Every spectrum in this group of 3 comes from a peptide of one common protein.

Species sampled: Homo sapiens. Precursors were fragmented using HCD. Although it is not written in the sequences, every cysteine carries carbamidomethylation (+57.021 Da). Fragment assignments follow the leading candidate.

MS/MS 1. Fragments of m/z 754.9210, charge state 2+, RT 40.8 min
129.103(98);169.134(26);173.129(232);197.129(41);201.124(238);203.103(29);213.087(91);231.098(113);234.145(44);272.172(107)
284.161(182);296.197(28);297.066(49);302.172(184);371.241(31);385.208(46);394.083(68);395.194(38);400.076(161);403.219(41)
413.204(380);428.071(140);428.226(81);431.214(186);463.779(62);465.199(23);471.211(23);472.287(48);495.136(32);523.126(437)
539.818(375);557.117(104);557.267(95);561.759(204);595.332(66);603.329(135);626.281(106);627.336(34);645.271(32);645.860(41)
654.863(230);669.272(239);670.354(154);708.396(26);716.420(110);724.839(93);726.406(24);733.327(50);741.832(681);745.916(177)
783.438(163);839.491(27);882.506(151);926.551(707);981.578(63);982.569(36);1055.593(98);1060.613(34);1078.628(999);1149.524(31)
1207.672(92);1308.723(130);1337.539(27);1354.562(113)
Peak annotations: y2 +SK (234.15); y4 +GH (428.23); y5 +E (557.27); y6 +L (670.35); y7 +I (783.44); y8 +V (882.51); y9 +V (981.58); y10 +P (1078.63); y10 2+ (539.82); y11 +E (1207.67); y12 +T (1308.72); y12 2+ (654.86); b2 +SL (201.12); b3 +T (302.17); b4 +E (431.21); b6 +PV (627.34); b7 +V (726.41); b8 +I (839.49); y1-H2O (129.10); y10-H2O (1060.61); y11-H2O 2+ (595.33); y12-H2O 2+ (645.86); b3-H2O (284.16); b4-H2O (413.20); b7-H2O (708.40); a2 (173.13); a4 (403.22); parent-H2O 2+ (745.92); internal PV-CO (169.13); internal PV (197.13); internal TE-CO (203.10); internal TE-H2O (213.09); internal TE (231.10); internal PVV (296.20)
ID: SLTEPVVILEGHSK, probability 0.99

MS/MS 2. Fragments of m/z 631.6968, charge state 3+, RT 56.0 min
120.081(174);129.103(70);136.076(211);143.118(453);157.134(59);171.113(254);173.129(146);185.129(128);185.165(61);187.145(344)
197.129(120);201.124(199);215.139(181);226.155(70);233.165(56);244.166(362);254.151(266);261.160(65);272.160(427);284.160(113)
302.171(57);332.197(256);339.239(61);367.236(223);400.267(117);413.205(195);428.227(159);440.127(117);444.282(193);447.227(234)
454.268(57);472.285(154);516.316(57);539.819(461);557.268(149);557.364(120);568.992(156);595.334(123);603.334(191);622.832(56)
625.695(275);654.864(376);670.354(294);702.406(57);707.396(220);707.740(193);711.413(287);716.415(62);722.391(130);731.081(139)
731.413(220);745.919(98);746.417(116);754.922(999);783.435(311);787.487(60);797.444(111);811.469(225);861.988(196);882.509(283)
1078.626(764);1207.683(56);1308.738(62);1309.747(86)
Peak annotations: y4 (428.23); y5 +E (557.27); y6 +L (670.35); y7 +I (783.44); y8 +V (882.51); y10 +PV (1078.63); y10 2+ (539.82); y11 +E (1207.68); y12 +T (1308.74); y12 2+ (654.86); y13 2+ +L (711.41); y14 2+ +S (754.92); y15 2+ +L (811.47); y16 2+ +T (861.99); b2 +GL (171.11); b3 +T (272.16); b5 +LS (472.29); y1-H2O (129.10); y11-H2O 2+ (595.33); y13-H2O 2+ (702.41); y14-H2O 2+ (745.92); y14-NH3 2+ (746.42); b3-H2O (254.15); b4-H2O (367.24); b5-H2O (454.27); b8-H2O (797.44); a2 (143.12); a3 (244.17); a5 (444.28); parent-H2O 3+ (625.70); internal LS-CO (173.13); internal LT-CO (187.15); internal PV (197.13); internal LS (201.12); internal LT (215.14); internal TLS-H2O (284.16); internal TLS (302.17); y12 13C (1309.75)
ID: GLTLSLTEPVVILEGHSK, probability 0.99

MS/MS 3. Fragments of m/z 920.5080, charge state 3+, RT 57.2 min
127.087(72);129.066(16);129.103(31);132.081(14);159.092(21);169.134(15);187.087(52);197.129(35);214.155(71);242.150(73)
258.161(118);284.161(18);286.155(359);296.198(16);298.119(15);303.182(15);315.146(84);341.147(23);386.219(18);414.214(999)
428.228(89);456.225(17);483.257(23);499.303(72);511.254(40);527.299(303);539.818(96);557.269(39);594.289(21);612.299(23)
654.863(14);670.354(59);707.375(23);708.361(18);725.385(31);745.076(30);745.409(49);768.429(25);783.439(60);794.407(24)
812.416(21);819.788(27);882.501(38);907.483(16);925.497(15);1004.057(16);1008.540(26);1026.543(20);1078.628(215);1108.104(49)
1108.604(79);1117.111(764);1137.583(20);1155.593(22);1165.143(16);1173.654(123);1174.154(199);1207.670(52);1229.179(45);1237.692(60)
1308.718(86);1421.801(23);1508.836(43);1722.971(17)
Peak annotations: y4 (428.23); y5 +E (557.27); y6 +L (670.35); y7 +I (783.44); y8 +V (882.50); y10 +PV (1078.63); y10 2+ (539.82); y11 +E (1207.67); y12 +T (1308.72); y12 2+ (654.86); y13 +L (1421.80); y14 +S (1508.84); y16 +TL (1722.97); y19 2+ +NGL (1004.06); y21 2+ +PE (1117.11); y22 2+ +I (1173.65); y23 2+ +Q (1237.69); b2 +VW (286.16); b3 +Q (414.21); b4 +I (527.30); y1-H2O (129.10); y21-H2O 2+ (1108.10); y21-NH3 2+ (1108.60); y22-NH3 2+ (1165.14); y23-NH3 2+ (1229.18); a2 (258.16); a3 (386.22); a4 (499.30); internal PV-CO (169.13); internal PV (197.13); internal QI-CO (214.16); internal QI (242.15); internal PVV (296.20); internal WQ (315.15); internal PEN (341.15); internal PENGL (511.25); internal PENGLT (612.30); imm W (159.09); y22 2+ 13C (1174.15)
ID: VWQIPENGLTLSLTEPVVILEGHSK, probability 0.99

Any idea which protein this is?
Coronin-1C (CORO1C, Q9ULV4).

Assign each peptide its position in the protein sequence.
VWQIPENGLTLSLTEPVVILEGHSK (107-131), GLTLSLTEPVVILEGHSK (114-131), SLTEPVVILEGHSK (118-131).

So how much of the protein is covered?
Sequence coverage is 5% (25 of 474 residues).